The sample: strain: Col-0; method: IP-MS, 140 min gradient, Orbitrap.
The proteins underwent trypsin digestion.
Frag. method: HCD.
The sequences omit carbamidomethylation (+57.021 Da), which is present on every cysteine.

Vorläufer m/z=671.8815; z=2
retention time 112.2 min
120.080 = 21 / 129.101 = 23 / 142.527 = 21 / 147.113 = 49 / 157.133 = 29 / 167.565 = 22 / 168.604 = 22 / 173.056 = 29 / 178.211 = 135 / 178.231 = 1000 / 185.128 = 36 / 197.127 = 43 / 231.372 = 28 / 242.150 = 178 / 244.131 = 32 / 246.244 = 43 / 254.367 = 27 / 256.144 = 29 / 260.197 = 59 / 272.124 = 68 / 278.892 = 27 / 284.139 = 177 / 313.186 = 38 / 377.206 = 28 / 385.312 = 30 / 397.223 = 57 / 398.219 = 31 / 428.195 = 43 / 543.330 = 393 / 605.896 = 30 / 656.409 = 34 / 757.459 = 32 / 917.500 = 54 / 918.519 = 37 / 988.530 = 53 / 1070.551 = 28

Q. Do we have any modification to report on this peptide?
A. No.

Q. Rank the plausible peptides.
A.
1. GAILACTIPWIK, secure

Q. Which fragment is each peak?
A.
- 543.330: y4
- 242.150: b3
- 260.197: y2
- 397.223: int IPW
- 917.500: y7
- 988.530: y8
- 147.113: y1
- 656.409: y5
- 757.459: y6
- 129.101: y1-18